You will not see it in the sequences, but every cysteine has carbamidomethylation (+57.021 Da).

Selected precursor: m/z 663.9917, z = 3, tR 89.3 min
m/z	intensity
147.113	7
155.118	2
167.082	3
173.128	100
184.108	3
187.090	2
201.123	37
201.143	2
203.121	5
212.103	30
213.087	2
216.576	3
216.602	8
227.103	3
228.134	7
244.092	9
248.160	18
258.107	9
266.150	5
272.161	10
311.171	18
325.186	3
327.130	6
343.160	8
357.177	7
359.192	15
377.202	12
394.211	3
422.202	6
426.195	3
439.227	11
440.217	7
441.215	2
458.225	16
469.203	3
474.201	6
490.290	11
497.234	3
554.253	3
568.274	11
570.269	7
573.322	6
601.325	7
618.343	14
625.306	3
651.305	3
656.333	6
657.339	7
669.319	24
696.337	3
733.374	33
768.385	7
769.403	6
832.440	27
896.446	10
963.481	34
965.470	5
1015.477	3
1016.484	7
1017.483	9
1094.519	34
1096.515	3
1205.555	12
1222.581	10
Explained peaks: 147.113 -> y1 +K, 248.160 -> y2 +T, 377.202 -> y3 +E, 490.290 -> y4 +I, 618.343 -> y5 +Q, 733.374 -> y6 +D, 832.440 -> y7 +V, 963.481 -> y8 +M, 1094.519 -> y9 +M, 1222.581 -> y10 +Q, 201.123 -> b2 +TV, 272.161 -> b3 +A, 458.225 -> b5 +AD, 669.319 -> b7 +PN, 768.385 -> b8 +V, 896.446 -> b9 +Q, 359.192 -> y3-H2O, 1205.555 -> y10-NH3, 325.186 -> b4-H2O, 440.217 -> b5-H2O, 651.305 -> b7-H2O, 173.128 -> a2, 184.108 -> internal PN-CO, 212.103 -> internal PN, 213.087 -> internal DP, 228.134 -> internal VQ, 244.092 -> internal DQ, 258.107 -> internal AAD, 311.171 -> internal PNV, 327.130 -> internal DPN, 343.160 -> internal VDQ, 357.177 -> internal DQI, 426.195 -> internal DPNV, 439.227 -> internal PNVQ, 474.201 -> internal MVDQ, 570.269 -> internal PNVQM
Peptide call: TVAADPNVQMMVDQIETK
How sure: very high, 99%
Mods: none
Elemental formula: C83H140N22O30S2
Monoisotopic mass: 1988.9547 Da
Cleavages seen: 14 of 17
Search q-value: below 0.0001
Source protein: 5'-nucleotidase C-terminal domain-containing protein (IGS65_002255, A0AAX1K3E7)
Residues: 381-398
Organism: Streptococcus mutans
Measured neutral mass: 1988.953 Da

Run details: In terms of species, the sample is from Streptococcus mutans serotype C. Sample conditions: material: cytoplasmic membrane; medium: Terleckyj defined medium; genotype: sfp deletion. Digestion protease: trypsin. Tandem mass spectra were obtained on Q Exactive HF.